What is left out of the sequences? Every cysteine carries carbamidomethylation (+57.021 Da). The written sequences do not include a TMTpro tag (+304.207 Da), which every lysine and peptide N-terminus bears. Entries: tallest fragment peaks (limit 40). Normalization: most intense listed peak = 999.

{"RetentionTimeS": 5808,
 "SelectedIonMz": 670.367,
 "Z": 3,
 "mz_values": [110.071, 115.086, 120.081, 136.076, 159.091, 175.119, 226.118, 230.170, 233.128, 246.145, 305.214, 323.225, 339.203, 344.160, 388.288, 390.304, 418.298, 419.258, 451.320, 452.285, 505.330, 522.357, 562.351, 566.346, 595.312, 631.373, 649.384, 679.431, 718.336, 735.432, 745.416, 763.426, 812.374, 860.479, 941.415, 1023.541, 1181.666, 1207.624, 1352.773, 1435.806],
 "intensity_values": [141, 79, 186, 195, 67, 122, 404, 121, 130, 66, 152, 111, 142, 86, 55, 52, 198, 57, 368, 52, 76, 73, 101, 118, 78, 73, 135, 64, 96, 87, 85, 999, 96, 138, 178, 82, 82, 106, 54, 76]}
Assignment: LSGSNPYTTVTPQIIN
Estimated probability: 99%
Other contenders: nothing close
Modified residues: only the fixed ones | Elemental formula: C83[13C]7H146N20[15N]2O29 | Calculated monoisotopic mass: 2008.0802 Da | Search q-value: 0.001 | Protein: Alpha-actinin-4 (Actn4, P57780) | Location: 606-621
Assignments: 136.076 is immonium Y | 226.118 is int(PQ) | 246.145 is y2 | 305.214 is tag ion | 339.203 is int(PQI) | 390.304 is a1 | 418.298 is b1 | 452.285 is int(PQII) | 505.330 is b2 | 562.351 is b3 | 631.373 is b4-H2O | 649.384 is b4 | 735.432 is a5 | 745.416 is b5-H2O | 763.426 is b5 | 860.479 is b6 | 1023.541 is b7 | 1207.624 is b9-H2O

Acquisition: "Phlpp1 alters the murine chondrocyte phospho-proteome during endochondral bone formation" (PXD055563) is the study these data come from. Taxonomy: Mus musculus. Conditions of this sample: material: chondrocytes; extract: total protein (unenriched); fraction: 08. enzyme=trypsin. Instrument of acquisition: Orbitrap Fusion Lumos.